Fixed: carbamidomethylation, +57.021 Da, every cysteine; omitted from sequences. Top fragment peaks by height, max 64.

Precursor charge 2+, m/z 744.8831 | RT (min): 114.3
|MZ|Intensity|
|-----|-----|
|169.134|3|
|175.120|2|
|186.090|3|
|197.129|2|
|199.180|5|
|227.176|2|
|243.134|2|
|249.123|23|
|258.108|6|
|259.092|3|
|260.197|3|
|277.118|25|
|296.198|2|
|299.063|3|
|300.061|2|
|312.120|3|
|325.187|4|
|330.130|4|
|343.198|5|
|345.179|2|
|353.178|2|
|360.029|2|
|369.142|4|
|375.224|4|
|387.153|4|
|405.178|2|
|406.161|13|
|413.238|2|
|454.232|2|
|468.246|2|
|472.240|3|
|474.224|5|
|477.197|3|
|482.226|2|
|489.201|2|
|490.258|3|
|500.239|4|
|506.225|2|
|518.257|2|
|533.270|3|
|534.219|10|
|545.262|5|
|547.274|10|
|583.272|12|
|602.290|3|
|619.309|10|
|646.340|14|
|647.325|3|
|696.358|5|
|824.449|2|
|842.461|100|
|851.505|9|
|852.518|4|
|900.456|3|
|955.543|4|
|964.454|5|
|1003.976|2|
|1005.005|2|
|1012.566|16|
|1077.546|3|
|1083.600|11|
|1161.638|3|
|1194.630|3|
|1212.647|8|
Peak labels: int PV-CO 169.13, int PV 197.13, a2 249.12, int EAG 258.11, int EE 259.09, y2 260.20, b2 277.12, int PVV 296.20, int EEA-H2O 312.12, int EEA 330.13, y3 375.22, int EEAG 387.15, b3 406.16, int PVVGD 468.25, y4-H2O 472.24, b4 477.20, a5 506.23, b5 534.22, y5 547.27, int PVVGDD 583.27, y6 646.34, y8-H2O 824.45, y8 842.46, y9 955.54, y10 1012.57, y11 1083.60, y12-H2O 1194.63, y12 1212.65
Peptide call: FEEAGIPVVGDDIK [99%]
Modified residues: none
Chemical formula: C67H105N15O23
Precursor mass error: +0.6 ppm
Intensity explained: 71%
Backbone bonds with an ion: 9 of 13
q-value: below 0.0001
From protein: Myo-inositol-1-phosphate synthase GAPDH-like domain-containing protein (aq_1763, O67641)
Precursor neutral mass: 1487.752 Da
Order not fixed by the main ion series: F1-E2, P7-V8, G10-D11, I13-K14

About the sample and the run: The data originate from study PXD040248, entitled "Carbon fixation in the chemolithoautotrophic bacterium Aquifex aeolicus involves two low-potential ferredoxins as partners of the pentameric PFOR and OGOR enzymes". Source species: Aquifex aeolicus. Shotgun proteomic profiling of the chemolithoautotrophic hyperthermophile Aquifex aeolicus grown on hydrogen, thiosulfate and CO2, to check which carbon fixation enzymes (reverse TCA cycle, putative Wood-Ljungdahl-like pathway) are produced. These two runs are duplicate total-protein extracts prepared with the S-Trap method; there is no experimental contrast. Digestion protease: trypsin. Fragmentation: HCD; instrument: Q Exactive.